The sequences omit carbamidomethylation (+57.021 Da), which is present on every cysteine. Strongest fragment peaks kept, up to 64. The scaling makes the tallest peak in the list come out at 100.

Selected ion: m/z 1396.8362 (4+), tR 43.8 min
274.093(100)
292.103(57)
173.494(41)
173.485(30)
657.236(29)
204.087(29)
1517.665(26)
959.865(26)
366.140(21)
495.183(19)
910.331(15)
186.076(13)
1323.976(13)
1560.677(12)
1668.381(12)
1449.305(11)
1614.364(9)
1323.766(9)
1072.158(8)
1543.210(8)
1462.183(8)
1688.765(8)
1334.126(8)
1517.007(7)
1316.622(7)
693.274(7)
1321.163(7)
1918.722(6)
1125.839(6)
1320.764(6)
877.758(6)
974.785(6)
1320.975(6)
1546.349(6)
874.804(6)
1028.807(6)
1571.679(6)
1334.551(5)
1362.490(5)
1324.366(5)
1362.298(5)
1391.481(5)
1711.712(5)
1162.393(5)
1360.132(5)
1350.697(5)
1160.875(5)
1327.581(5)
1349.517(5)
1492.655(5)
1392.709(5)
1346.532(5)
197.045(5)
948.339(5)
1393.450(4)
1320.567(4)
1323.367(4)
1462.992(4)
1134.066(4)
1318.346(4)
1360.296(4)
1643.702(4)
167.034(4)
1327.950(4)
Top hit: no confident match

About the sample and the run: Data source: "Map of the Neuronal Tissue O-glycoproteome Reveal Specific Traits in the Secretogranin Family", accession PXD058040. Biological source: Homo sapiens. Experimental condition: strain: SH-SY5Y; material: conditioned culture medium (secretome); genotype: wild type; medium: serum-free RPMI. Proteins were cut into peptides with trypsin. Acquired on Orbitrap Fusion with HCD.